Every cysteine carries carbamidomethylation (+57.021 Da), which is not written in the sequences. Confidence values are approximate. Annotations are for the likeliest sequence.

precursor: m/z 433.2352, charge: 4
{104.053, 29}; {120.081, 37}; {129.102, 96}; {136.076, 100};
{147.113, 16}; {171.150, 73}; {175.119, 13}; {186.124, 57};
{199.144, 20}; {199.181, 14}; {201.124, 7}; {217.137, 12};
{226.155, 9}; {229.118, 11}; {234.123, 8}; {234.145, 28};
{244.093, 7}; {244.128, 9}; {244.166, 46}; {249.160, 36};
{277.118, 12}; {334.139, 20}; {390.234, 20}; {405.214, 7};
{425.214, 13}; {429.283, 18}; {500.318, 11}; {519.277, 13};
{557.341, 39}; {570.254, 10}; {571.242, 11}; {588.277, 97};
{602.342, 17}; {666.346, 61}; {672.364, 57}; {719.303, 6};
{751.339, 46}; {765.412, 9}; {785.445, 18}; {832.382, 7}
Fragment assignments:
147.113 y1
244.166 y2
429.283 y4
500.318 y5
557.341 y6
672.364 y7
785.445 y8
229.118 b2
832.382 b7
129.102 y1-H2O
226.155 y2-H2O
201.124 a2
244.093 internal DGA
104.053 Imm-M
Hits:
  IDKENTMIIDGAGKPK | very strong, 99%
PTMs: none | Calculated mass: 1728.9080 Da | Precursor mass error: +2.1 ppm | Explained intensity: 33% | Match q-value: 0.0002 | Protein match: Chaperonin GroEL (groEL, S5ZQ70) | Order taken from the database: I1-D2, K3-M7, G13-K14
Further peaks fit a co-eluting peptide: VVFEGVSK (2+), giving b2 199.144, y2 234.145, y4 390.234, y5 519.277, y6 666.346, y7 765.412

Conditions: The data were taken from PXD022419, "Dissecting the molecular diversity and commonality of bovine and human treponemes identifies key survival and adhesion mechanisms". Experimental condition: organism: Treponema pedis; material: cell pellet. Peptides were produced with trypsin as the protease. What were the spectra measured on? Q Exactive.